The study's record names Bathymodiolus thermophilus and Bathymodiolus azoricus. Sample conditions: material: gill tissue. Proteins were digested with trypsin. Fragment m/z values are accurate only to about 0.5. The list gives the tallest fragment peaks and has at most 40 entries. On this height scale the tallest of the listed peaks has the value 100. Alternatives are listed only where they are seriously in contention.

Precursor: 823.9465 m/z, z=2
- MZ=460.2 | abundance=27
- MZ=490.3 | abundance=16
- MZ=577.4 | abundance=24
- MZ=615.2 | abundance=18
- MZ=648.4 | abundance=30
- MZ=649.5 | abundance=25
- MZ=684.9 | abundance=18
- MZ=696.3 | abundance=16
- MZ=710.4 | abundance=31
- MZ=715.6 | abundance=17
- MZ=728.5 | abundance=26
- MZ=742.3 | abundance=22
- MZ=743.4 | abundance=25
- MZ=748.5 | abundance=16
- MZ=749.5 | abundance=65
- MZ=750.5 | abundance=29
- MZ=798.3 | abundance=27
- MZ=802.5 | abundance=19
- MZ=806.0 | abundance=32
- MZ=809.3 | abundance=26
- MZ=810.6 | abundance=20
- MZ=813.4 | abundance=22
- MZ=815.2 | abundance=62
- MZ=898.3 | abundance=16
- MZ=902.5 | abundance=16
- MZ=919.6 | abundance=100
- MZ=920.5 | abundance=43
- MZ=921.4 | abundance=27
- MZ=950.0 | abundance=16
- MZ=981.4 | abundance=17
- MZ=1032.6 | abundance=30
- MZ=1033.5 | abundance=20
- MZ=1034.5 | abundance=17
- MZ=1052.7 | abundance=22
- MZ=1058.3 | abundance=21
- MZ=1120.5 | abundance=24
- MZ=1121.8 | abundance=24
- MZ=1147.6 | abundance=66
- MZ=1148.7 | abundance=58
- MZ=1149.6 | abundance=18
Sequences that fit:
#1 IGDTIDIVATASETLK, fairly confident, 90%
PTMs: none
Chemical formula: C71H123N17O27
Mass error: +0.6 ppm
Matched intensity: 58%
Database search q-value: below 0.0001
Assigned peaks:
mz,ion
460.2,y(9)^2+
490.3,y(4)
577.4,y(5)
615.2,b(6)
648.4,y(6)
710.4,b(7)-18
728.5,b(7)
749.5,y(7)
750.5,y(7) isotope
802.5,y(8)-18
815.2,prec-18^2+
919.6,y(9)
920.5,y(9) isotope
1032.6,y(10)
1033.5,y(10) isotope
1147.6,y(11)
1148.7,y(11) isotope